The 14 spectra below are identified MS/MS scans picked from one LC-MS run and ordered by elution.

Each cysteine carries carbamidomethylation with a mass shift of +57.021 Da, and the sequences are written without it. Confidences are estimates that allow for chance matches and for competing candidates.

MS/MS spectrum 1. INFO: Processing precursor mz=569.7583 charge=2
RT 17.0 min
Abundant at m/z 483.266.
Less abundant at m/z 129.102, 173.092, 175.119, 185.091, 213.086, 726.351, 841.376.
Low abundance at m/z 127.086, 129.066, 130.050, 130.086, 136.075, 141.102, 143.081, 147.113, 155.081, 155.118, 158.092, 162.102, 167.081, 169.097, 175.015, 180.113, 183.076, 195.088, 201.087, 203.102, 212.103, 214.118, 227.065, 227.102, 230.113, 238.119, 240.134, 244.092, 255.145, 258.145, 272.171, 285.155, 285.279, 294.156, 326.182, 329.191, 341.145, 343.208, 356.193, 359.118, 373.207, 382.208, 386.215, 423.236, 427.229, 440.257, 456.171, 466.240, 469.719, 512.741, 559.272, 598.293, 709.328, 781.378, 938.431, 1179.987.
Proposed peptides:
* EAPDQDPGGPR 0.99
Formula: C46H71N15O19; Protein: tRNA-dihydrouridine(20) synthase [NAD(P)+]-like (DUS2, Q9NX74)
Marked peaks: int PG-CO = 127.086, int AP-CO = 141.102, int PG = 155.081, y1-NH3 = 158.092, int AP = 169.097, a2 = 173.092, y1 = 175.119, b2-H2O = 183.076, int PD-CO = 185.091, b2 = 201.087, int PGG = 212.103, int PD = 213.086, int DQ = 244.092, y2-NH3 = 255.145, y2 = 272.171, y3 = 329.191, int PDQ = 341.145, int DQD = 359.118, y4 = 386.215, int PDQD = 456.171, y5-NH3 = 466.240, y9^2+ = 469.719, y5 = 483.266, y6 = 598.293, y7-NH3 = 709.328, y7 = 726.351, y8 = 841.376, y9 = 938.431

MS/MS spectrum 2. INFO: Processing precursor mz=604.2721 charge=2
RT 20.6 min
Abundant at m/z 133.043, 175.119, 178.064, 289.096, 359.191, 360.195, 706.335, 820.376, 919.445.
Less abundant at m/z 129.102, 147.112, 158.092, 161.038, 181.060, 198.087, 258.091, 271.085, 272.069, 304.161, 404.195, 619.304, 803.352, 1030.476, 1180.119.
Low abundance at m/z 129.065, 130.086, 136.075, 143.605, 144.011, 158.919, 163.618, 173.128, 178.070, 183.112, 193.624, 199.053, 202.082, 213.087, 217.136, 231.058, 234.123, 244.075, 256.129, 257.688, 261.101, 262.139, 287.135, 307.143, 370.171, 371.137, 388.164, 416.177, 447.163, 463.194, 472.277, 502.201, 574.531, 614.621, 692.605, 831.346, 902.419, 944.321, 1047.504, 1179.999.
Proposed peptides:
* CQVNSSVEER 0.99
Formula: C46H78N16O20S; Protein: Anillin (ANLN, Q9NQW6)
Marked peaks: a1 = 133.043, y1-NH3 = 158.092, y1 = 175.119, int NS = 202.082, a2 = 261.101, b2-H2O = 271.085, b2-NH3 = 272.069, y2-NH3 = 287.135, b2 = 289.096, y2 = 304.161, b3-NH3 = 371.137, b3 = 388.164, y3-NH3 = 416.177, b4 = 502.201, y5 = 619.304, y6 = 706.335, y7-NH3 = 803.352, y7 = 820.376, y8-NH3 = 902.419, y8 = 919.445, y9-NH3 = 1030.476, y9 = 1047.504

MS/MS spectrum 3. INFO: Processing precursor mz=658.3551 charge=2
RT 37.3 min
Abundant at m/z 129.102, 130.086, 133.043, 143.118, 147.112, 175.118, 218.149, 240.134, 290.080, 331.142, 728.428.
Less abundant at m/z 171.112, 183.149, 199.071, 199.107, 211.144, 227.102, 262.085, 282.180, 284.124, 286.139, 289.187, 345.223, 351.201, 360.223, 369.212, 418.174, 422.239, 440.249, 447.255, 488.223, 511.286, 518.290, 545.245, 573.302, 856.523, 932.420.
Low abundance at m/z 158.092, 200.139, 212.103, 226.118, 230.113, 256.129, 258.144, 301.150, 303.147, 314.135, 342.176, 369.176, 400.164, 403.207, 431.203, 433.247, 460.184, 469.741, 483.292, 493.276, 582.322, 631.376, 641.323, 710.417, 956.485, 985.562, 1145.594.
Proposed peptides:
* GLCEKPLASAAAK 0.99
Formula: C56H98N16O18S; Protein: Transportin-3 (TNPO3, Q9Y5L0)
Marked peaks: y1-H2O = 129.102, y1-NH3 = 130.086, immonium C(cam) = 133.043, a2 = 143.118, y1 = 147.112, b2 = 171.112, y2-H2O = 200.139, int ASA-H2O = 212.103, y2 = 218.149, int ASA = 230.113, int PLA = 282.180, y3 = 289.187, int ASAA = 301.150, a3 = 303.147, b3 = 331.142, y4 = 360.223, int PLAS = 369.212, int CEK-H2O = 400.164, int CEK = 418.174, int PLASA = 440.249, y5 = 447.255, b4 = 460.184, b9-H2O^2+ = 469.741, int PLASAA = 511.286, y6 = 518.290, y11^2+ = 573.302, y7 = 631.376, y8-H2O = 710.417, y8 = 728.428, y9 = 856.523, b9 = 956.485, y10 = 985.562, y11 = 1145.594

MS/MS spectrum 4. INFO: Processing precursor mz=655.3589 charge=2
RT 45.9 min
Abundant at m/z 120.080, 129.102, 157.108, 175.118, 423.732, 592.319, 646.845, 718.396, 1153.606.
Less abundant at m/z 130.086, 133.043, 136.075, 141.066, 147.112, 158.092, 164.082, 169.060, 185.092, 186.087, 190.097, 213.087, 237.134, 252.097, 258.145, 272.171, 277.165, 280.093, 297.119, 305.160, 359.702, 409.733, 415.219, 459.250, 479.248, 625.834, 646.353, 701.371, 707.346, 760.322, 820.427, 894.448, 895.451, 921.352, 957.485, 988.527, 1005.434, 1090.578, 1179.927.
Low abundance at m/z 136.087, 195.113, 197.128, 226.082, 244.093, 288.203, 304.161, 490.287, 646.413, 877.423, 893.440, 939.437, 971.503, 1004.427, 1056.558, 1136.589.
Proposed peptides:
* RPVHLDQAAFR 0.99
Formula: C58H92N20O15; Protein: 5'-3' exoribonuclease 2 (XRN2, Q9H0D6)
Marked peaks: immonium F = 120.080, y1-H2O = 157.108, y1-NH3 = 158.092, y1 = 175.118, int PV = 197.128, b2-NH3 = 237.134, int DQ = 244.093, y2-NH3 = 305.160, b6^2+ = 359.702, b7-NH3^2+ = 415.219, b7^2+ = 423.732, b8^2+ = 459.250, y8^2+ = 479.248, b4 = 490.287, y5 = 592.319, p-H2O^2+ = 646.353, p-NH3^2+ = 646.845, b6-NH3 = 701.371, y6 = 707.346, b6 = 718.396, y7 = 820.427, y8 = 957.485, b9-NH3 = 971.503, b9 = 988.527, y9 = 1056.558, y10-NH3 = 1136.589, y10 = 1153.606

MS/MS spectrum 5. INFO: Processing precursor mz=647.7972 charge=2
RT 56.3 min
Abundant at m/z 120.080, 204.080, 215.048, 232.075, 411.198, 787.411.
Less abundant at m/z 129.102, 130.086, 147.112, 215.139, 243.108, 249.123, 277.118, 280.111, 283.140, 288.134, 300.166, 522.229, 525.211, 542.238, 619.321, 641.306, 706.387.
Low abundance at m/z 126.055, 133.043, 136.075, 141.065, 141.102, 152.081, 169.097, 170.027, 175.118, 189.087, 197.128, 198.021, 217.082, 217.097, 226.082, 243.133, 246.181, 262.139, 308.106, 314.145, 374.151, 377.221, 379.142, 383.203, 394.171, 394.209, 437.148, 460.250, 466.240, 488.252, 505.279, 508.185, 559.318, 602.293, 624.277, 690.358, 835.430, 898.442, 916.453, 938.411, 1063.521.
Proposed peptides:
* SENEEFVEVGR 0.99
Formula: C54H83N15O22; Protein: cAMP-dependent protein kinase type I-alpha regulatory subunit (PRKAR1A, P10644)
Marked peaks: immonium F = 120.080, y1 = 175.118, a2 = 189.087, b2 = 217.082, y4 = 460.250, y5 = 559.318, y6 = 706.387, y7 = 835.430

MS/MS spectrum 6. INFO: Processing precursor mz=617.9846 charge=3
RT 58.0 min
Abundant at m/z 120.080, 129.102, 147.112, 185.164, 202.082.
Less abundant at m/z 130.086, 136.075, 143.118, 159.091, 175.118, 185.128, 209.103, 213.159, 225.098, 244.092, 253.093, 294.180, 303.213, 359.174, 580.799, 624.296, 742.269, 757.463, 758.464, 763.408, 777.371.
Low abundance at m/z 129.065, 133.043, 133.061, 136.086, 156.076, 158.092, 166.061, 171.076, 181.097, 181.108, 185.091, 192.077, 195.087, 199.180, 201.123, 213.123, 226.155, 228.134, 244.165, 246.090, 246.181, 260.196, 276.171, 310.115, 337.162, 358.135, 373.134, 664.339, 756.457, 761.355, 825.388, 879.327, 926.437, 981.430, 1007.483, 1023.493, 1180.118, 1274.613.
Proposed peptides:
* VLLDHGAGINTHSNEFK 0.90
Formula: C81H126N24O26; Protein: Ankyrin repeat and KH domain-containing protein 1 (ANKHD1, Q8IWZ3)
Marked peaks: immonium F = 120.080, y1-H2O = 129.102, y1-NH3 = 130.086, y1 = 147.112, a2 = 185.164, b2 = 213.159, y2-H2O = 276.171, y2 = 294.180, int DHG = 310.115, y5 = 624.296, y6 = 761.355, b8 = 763.408, y12 = 1274.613

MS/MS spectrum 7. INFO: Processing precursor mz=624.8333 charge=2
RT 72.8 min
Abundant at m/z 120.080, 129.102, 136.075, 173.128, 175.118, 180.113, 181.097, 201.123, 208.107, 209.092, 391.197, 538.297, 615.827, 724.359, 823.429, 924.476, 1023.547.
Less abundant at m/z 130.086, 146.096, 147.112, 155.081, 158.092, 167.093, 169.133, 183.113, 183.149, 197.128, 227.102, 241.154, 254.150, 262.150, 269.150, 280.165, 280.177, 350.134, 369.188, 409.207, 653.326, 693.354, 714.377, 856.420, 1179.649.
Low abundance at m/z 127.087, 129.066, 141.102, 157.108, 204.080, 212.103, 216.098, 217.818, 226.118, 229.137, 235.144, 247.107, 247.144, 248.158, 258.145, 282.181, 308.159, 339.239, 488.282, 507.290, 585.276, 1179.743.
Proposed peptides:
* QPVTVADYISR 0.99
Formula: C55H89N15O18; Protein: RNA-binding protein FXR2 (FXR2, P51116)
Marked peaks: immonium Y = 136.075, y1-H2O = 157.108, y1-NH3 = 158.092, int PV-CO = 169.133, int VT-CO = 173.128, y1 = 175.118, int VT-H2O = 183.113, int PV = 197.128, int VT = 201.123, b2-H2O = 208.107, b2-NH3 = 209.092, b2 = 226.118, y2 = 262.150, b3-NH3 = 308.159, int ADY = 350.134, b4-NH3 = 409.207, b5-H2O = 507.290, y4 = 538.297, p-H2O^2+ = 615.827, y5 = 653.326, b7-H2O = 693.354, y6 = 724.359, y7 = 823.429, b8-H2O = 856.420, y8 = 924.476, y9 = 1023.547

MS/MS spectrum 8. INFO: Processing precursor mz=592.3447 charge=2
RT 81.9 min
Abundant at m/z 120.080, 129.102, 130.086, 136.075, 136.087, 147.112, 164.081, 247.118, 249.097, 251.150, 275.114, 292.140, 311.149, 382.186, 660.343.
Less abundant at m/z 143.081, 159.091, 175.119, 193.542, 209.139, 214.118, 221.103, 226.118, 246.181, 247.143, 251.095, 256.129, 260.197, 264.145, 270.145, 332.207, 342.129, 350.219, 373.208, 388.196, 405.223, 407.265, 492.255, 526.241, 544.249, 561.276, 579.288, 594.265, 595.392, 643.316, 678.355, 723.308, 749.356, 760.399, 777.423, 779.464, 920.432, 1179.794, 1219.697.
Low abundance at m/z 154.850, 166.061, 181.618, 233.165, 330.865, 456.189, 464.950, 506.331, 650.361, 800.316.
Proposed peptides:
* KVSSFEVFLK 0.90
Formula: C57H90N12O15; Protein: Doublecortin domain-containing protein 2 (DCDC2, Q9UHG0)
Marked peaks: immonium F = 120.080, y1-H2O = 129.102, y1-NH3 = 130.086, y1 = 147.112, y2 = 260.197, y3 = 407.265, y4 = 506.331, b6-H2O = 660.343, b6 = 678.355, b7-NH3 = 760.399, b7 = 777.423

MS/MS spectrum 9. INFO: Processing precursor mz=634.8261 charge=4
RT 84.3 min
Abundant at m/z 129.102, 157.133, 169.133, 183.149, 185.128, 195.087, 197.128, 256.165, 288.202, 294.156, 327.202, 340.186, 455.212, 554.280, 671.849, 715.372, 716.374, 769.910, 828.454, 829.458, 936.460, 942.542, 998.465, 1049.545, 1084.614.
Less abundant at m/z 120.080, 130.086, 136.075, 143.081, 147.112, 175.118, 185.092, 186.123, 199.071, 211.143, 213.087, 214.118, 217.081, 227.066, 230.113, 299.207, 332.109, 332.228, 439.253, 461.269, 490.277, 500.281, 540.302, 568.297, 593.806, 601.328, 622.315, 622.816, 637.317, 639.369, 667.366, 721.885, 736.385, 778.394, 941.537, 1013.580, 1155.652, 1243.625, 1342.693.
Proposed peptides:
* VPLEDLSEDPVVGHLGTSTEEGKK 0.99
Formula: C109H178N28O41; Protein: tRNA (guanine-N(7)-)-methyltransferase (METTL1, Q9UBP6)
Marked peaks: y1-H2O = 129.102, y1-NH3 = 130.086, y1 = 147.112, a2 = 169.133, b2 = 197.128, int VGH = 294.156, int SED = 332.109, y3 = 332.228, int PLE = 340.186, b4 = 439.253, int PLED = 455.212, y4 = 461.269, int PVVGH = 490.277, b5 = 554.280, int PLEDL = 568.297, y11^2+ = 593.806, y12^2+ = 622.315, y12^2+ 13C = 622.816, a6 = 639.369, b6 = 667.366, y13^2+ = 671.849, b7-H2O = 736.385, y15^2+ = 769.910, y7 = 778.394, y9 = 936.460, b9 = 998.465, y10 = 1049.545, y12 = 1243.625, y13 = 1342.693
Probably co-isolated: IAAAILNTPDLR (2+, m/z 634.37): y1 = 175.118, b2 = 185.128, b3 = 256.165, y2 = 288.202, b4 = 327.202, y4 = 500.281, y5 = 601.328, y6 = 715.372, y7 = 828.454, y8 = 941.537

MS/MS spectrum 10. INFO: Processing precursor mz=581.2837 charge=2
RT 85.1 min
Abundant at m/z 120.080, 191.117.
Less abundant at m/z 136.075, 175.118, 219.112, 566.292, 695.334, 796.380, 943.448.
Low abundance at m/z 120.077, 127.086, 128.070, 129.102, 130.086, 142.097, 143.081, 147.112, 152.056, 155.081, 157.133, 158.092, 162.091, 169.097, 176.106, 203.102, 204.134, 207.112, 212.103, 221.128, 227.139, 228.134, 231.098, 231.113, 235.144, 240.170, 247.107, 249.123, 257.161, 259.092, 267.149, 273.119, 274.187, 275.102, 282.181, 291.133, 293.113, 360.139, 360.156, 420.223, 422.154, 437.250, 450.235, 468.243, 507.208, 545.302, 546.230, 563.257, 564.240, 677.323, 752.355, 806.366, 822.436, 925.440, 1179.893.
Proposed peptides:
* AFFTEEYVR 0.99
Formula: C55H76N12O16; Protein: Dedicator of cytokinesis protein 2 (DOCK2, Q92608)
Marked peaks: immonium F = 120.080, immonium Y = 136.075, y1-NH3 = 158.092, y1 = 175.118, a2 = 191.117, int TE-CO = 203.102, b2 = 219.112, int FT-CO = 221.128, int TE = 231.098, int FT-H2O = 231.113, int FT = 249.123, y2-NH3 = 257.161, int EE = 259.092, y2 = 274.187, int EY-H2O = 275.102, int EY = 293.113, int TEE = 360.139, y3-NH3 = 420.223, int EEY = 422.154, y3 = 437.250, int FTEE = 507.208, y4 = 566.292, y5-H2O = 677.323, y5 = 695.334, y6 = 796.380, y7-H2O = 925.440, y7 = 943.448

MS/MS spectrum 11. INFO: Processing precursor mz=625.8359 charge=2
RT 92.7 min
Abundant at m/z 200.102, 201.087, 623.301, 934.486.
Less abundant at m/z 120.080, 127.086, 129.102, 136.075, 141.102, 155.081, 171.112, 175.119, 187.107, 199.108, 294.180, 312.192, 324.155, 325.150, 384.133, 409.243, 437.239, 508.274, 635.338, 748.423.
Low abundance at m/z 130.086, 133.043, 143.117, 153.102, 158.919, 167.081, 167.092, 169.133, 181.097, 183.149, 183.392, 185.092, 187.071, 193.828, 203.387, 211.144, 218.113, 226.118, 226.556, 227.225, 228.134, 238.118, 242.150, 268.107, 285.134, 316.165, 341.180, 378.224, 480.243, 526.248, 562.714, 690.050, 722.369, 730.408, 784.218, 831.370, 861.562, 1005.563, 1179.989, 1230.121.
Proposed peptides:
* TPLPPELADVQA 0.99
Formula: C56H91N13O19; Protein: Zinc finger protein 706 (ZNF706, Q9Y5V0)
Marked peaks: a2 = 171.112, b2-H2O = 181.097, b2 = 199.108, y2-H2O = 200.102, y2-NH3 = 201.087, y2 = 218.113, b3-H2O = 294.180, b3 = 312.192, int PPE = 324.155, b4 = 409.243, int LPPE = 437.239, int PPELA = 508.274, int PELAD = 526.248, int PPELAD = 623.301, b6 = 635.338, b7-H2O = 730.408, b7 = 748.423, b9 = 934.486

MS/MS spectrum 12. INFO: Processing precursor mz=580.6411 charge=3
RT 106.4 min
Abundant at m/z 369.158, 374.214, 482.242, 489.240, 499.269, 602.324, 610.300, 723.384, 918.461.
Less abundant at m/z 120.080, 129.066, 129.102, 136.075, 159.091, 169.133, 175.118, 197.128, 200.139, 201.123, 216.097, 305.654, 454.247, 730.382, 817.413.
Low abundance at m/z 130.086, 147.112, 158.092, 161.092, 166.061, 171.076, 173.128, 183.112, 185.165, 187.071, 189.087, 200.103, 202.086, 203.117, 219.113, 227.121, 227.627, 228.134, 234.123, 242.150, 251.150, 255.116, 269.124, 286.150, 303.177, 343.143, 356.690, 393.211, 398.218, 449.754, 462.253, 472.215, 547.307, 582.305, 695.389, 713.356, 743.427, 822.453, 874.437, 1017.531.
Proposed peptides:
* KQDHTIVDTVLM[+15.9949]APR 0.85
Formula: C74H126N22O24S; Protein: Integrin beta-4 (ITGB4, P16144)
Marked peaks: b2-H2O^2+ = 120.080, y1-NH3 = 158.092, y1 = 175.118, b5^2+ = 305.654, a5 = 582.305, b5 = 610.300, a6 = 695.389, b6 = 723.384, b7 = 822.453, y9 = 1017.531

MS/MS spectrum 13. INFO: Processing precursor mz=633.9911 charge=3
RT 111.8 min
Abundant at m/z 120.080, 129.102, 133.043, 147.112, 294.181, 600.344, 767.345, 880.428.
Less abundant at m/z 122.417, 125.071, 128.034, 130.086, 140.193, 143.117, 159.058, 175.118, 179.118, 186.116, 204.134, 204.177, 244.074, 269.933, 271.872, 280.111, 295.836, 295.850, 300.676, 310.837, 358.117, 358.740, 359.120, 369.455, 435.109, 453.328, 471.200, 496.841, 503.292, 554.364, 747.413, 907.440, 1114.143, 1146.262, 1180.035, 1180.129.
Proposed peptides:
* AWEHSVGIICFPSLQR 0.90
Formula: C86H130N24O23S; Protein: WD repeat- and FYVE domain-containing protein 4 (WDFY4, Q6ZS81)
Marked peaks: immonium F = 120.080, immonium C(cam) = 133.043, y1 = 175.118, y5^2+ = 300.676, y4 = 503.292, y5 = 600.344, y6 = 747.413, b7 = 767.345, b8 = 880.428, y7 = 907.440

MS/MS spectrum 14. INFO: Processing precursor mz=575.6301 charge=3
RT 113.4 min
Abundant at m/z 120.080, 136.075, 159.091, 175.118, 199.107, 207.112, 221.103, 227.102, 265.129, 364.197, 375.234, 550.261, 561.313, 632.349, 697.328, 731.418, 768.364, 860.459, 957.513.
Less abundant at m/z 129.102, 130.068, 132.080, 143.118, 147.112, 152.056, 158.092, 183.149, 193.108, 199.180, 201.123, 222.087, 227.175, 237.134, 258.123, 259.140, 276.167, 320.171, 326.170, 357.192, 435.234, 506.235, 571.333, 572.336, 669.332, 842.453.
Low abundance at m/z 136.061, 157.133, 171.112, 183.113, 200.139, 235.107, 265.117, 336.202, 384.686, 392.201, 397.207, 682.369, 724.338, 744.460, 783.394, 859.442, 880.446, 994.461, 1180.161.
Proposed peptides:
* DPIDVDLPEEAERVK 0.90
Formula: C74H121N19O28; Protein: Protein PML (PML, P29590)
Marked peaks: y1-H2O = 129.102, y1 = 147.112, b3 = 326.170, y6 = 731.418, b7 = 768.364, y7-H2O = 842.453, y7 = 860.459, y8 = 957.513, b9 = 994.461

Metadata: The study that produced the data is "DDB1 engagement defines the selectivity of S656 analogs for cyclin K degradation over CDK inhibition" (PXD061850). Taxonomy: Homo sapiens. The study characterises S656, a molecular glue degrader that drives CRL4-dependent degradation of cyclin K, found in a phenotypic screen of primary acute myeloid leukemia specimens. Whole-proteome mass spectrometry compared OCI-AML5 cells treated for 5 hours with 8 µM S656 or DMSO vehicle in biological triplicate. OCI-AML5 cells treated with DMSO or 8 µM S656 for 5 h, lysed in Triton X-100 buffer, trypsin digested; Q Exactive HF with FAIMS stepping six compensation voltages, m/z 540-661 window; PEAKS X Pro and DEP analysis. Experimental condition: strain: OCI-AML5; material: cells. Proteins were digested with trypsin. Spectra were recorded on Q Exactive HF using HCD fragmentation.